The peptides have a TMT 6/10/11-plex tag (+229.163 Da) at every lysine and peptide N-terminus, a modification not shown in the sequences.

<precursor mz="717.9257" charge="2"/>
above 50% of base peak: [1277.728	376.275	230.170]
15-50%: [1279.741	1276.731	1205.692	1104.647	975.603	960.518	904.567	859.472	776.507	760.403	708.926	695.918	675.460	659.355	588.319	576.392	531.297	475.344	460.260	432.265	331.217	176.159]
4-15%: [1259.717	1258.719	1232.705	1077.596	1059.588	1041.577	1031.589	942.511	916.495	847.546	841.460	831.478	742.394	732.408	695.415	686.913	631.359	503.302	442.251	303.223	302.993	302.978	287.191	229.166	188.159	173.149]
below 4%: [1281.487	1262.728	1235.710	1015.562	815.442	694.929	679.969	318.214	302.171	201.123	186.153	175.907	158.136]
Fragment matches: 230.170 -> cleaved tag, 376.275 -> y1, 460.260 -> b2, 576.392 -> y3, 760.403 -> b6, 659.355 -> b5, 331.217 -> b1, 960.518 -> b8, 588.319 -> b4, 475.344 -> y2, 975.603 -> y8, 859.472 -> b7, 531.297 -> b3, 708.926 -> prec-H2O(2+), 776.507 -> y5, 904.567 -> y7, 675.460 -> y4, 1104.647 -> y9, 432.265 -> a2, 1059.588 -> b9, 841.460 -> b7-H2O, 631.359 -> a5, 847.546 -> y6, 303.223 -> a1, 942.511 -> b8-H2O, 1041.577 -> b9-H2O, 742.394 -> b6-H2O, 503.302 -> a3, 831.478 -> a7, 732.408 -> a6, 1031.589 -> a9, 442.251 -> b2-H2O, 201.123 -> int. TV, 302.171 -> int. TVT
Top hit: TEAGATVTVK 0.99
Error: -8.8 ppm
Matched intensity: 70%
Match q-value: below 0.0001
Protein match: Myosin-1 (MYH1, Q8MJV0)
Taxon: Equus caballus

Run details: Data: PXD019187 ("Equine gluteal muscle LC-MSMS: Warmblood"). The analysed material came from Equus caballus. Snap-frozen gluteal muscle in RIPA buffer; FASP trypsin digest; C18 desalting; TMT10 labelling, pooled; OFFGEL fractionation into 12 fractions; EASY-nLC 1200 C18 nano-LC; Q Exactive HF-X, top 20 HCD. Sample conditions: strain: Warmblood; material: gluteus medius muscle; mixed groups: myofibrillar myopathy and control horses in one TMT10 set; extract: RIPA buffer protein extract, tryptic peptides. enzyme=trypsin.